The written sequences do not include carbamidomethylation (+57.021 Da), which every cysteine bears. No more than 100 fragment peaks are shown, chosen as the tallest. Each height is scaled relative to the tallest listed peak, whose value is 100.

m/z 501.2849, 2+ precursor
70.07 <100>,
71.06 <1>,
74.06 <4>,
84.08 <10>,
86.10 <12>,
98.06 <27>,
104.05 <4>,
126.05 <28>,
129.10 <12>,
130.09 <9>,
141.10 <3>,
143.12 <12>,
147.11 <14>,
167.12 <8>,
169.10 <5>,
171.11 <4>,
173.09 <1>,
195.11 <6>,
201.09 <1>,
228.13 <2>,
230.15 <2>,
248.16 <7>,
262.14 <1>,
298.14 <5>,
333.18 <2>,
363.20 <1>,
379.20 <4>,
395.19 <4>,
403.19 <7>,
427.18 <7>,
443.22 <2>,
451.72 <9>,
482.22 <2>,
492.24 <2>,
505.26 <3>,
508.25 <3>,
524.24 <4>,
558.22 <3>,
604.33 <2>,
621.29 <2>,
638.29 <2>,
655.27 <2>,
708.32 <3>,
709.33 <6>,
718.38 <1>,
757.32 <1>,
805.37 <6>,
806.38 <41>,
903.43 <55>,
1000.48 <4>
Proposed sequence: GILNVTAADK (0.90)
Error: -0.1 ppm
Matched intensity: 19%
Cleavages seen: 7 of 9
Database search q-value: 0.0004
Specificity: one end was not made by the enzyme
Peak labels:
147.11,y1
262.14,y2
333.18,y3
505.26,y5
604.33,y6
718.38,y7
171.11,b2
129.10,y1-H2O
130.09,y1-NH3
143.12,a2
74.06,immonium T
84.08,immonium K-NH3
86.10,immonium L/I

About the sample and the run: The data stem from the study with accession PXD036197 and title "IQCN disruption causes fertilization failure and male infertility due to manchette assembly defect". The sample comes from Mus musculus. Recorded for this sample: strain: C57BL/6J; material: testis; time: 8 weeks of age; extract: calmodulin immunoprecipitation eluate. The enzyme used for digestion was trypsin. Acquisition was done on Q Exactive HF. These are deconvoluted peaks, so an ion of higher charge, the precursor included, can appear at its 1+ m/z.